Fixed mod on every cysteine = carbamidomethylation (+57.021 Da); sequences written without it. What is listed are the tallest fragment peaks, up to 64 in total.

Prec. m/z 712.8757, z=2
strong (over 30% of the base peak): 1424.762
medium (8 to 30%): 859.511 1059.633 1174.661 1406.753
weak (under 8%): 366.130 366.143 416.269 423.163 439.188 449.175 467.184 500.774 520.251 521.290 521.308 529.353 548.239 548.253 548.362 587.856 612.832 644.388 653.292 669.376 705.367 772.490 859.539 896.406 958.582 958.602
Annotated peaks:
  416.269 y3
  439.188 a4
  449.175 b4-H2O
  467.184 b4
  521.308 y9-H2O++
  529.353 y4
  548.239 b5-H2O
  644.388 y5
  653.292 b6
  859.511 y7
  896.406 b8
  958.582 y8
  1059.633 y9
  1174.661 y10
  1424.762 parent
Putative peptide: SYDTVSKDIIQR
Posterior probability: 0.99
Mods: none; Molecular formula: C61H101N17O22; Calculated mass: 1423.7307 Da; Precursor error: +4.3 ppm; Intensity explained: 81%; Observed mass: 1423.737 Da

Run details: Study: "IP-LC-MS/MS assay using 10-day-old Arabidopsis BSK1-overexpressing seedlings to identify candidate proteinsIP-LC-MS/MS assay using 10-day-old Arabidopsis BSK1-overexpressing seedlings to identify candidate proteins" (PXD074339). The analysed material came from Arabidopsis thaliana. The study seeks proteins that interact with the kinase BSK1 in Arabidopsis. Sample conditions: material: seedlings; time: 10 days; extract: anti-GFP immunoprecipitation. Cleavage enzyme: trypsin. Precursors were fragmented using CID; instrument: timsTOF Pro.